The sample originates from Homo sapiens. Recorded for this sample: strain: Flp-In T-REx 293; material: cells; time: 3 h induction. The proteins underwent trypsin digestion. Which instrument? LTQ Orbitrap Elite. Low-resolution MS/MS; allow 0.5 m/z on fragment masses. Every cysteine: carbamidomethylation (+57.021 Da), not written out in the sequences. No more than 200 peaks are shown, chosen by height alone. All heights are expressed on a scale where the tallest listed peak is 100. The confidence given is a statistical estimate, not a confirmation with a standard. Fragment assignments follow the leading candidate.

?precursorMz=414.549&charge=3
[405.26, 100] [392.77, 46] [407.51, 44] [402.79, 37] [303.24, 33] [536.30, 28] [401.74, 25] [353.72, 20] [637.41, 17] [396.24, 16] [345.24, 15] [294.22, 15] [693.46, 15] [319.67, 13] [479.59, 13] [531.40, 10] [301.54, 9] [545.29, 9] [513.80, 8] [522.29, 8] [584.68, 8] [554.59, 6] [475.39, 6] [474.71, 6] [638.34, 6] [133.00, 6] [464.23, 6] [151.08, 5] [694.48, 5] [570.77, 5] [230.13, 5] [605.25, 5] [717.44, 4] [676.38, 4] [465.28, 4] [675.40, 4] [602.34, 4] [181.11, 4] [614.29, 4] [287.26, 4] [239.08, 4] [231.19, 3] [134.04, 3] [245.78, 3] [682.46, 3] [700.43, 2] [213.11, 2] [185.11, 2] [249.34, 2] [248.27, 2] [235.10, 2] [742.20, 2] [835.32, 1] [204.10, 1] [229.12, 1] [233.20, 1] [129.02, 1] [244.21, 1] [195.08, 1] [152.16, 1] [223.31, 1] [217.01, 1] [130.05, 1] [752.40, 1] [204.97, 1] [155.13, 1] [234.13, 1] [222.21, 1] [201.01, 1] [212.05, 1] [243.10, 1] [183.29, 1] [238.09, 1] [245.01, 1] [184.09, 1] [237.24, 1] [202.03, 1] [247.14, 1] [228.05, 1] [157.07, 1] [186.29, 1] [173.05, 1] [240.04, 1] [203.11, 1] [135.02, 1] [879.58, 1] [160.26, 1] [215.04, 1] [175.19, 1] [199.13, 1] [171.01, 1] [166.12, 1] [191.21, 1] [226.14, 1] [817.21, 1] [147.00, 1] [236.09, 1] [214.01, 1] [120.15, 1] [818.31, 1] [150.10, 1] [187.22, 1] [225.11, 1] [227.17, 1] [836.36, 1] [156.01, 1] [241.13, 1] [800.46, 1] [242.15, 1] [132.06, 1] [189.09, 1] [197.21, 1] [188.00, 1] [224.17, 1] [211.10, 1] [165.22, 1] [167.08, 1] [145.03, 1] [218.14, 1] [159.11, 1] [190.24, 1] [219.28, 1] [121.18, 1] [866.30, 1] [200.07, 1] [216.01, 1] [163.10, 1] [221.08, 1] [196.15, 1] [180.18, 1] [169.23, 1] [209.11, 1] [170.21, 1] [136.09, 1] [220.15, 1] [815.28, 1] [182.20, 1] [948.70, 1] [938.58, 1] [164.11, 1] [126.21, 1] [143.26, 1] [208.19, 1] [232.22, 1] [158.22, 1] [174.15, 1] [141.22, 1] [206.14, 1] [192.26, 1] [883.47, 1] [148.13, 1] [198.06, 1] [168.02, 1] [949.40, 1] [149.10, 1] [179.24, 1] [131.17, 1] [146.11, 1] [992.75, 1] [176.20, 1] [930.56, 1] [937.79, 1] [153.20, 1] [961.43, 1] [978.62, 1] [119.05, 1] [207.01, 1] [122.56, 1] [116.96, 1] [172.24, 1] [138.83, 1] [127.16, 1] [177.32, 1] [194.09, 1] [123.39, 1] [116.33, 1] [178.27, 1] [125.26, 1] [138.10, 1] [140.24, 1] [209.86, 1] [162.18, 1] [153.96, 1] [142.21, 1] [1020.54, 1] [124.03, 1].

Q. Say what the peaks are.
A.
181.11  y1
239.08  b2
245.78  b4++
294.22  y2
303.24  b5++
319.67  y5++
353.72  b6++
407.51  y3
474.71  b8++
522.29  b9-H2O++
531.40  b9++
536.30  y4
570.77  y9++
605.25  b5
637.41  y5
638.34  y5 isotope

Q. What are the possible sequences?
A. THHNDTELIR[Label:13C(6)] (99%)

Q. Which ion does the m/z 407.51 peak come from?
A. m/z 407.51: y3, the last 3 residues (LIR), charge 1+.

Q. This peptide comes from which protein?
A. GMP synthase [glutamine-hydrolyzing] (GMPS, P49915), residues 390 to 399.